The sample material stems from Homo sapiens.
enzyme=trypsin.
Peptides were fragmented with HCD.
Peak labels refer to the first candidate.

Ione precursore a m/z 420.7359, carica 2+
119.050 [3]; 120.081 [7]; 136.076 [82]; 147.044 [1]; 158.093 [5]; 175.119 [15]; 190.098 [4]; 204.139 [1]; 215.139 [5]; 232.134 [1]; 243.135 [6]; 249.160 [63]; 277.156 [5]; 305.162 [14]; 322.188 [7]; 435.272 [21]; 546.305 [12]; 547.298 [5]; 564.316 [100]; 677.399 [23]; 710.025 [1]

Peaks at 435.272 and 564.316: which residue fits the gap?
The residue mass of glutamate (E) is 129.043, which matches the gap of 129.044.

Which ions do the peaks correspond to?
y1 +R: 175.119
y2 +F: 322.188
y3 +I: 435.272
y4 +E: 564.316
y5 +I: 677.399
b2 +YI: 277.156
y1-NH3: 158.093
y2-NH3: 305.162
y4-H2O: 546.305
a2: 249.160
IE-CO internal: 215.139
IE internal: 243.135
imm. F: 120.081
imm. Y: 136.076

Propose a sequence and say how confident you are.
YIEIFR
Estimated confidence: 0.95
Alternative assignments: none

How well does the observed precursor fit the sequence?
The calculated value is m/z 420.7343, and the resulting error is +3.7 ppm.

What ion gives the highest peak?
The peak at m/z 564.316 is assigned to y4, which represents the last 4 residues (EIFR), charge 1+.

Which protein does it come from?
Heterogeneous nuclear ribonucleoprotein H3 (HNRNPH3, P31942), residues 85 to 90; number of other genes with the same peptide: 2.

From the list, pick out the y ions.
y1, y2, y3, y4 and y5.